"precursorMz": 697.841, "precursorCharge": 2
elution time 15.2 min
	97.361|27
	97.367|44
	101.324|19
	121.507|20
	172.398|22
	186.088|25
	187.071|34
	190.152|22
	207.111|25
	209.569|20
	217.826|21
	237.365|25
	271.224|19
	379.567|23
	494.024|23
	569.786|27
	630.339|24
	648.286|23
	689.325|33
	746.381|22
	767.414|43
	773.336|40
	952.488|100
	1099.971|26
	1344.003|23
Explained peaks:
767.414 → y6
952.488 → y8 +GQ
187.071 → b2 +GE
689.325 → precursor-NH3 2+
Best hit: GEANAGQHEINVR
Estimated confidence: 0.90
Calculated mass: 1393.6698 Da
Bond coverage: 3 of 12
Protein match: L-glutamine synthetase (Pden_4547, A1BAR6)
Neutral mass: 1393.667 Da

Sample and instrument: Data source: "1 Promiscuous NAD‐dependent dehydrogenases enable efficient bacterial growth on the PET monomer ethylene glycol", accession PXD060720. Sample species: Paracoccus denitrificans SD1. Recorded for this sample: material: cells. The proteins underwent trypsin digestion. MS/MS on Orbitrap Exploris 480, fragmentation by HCD.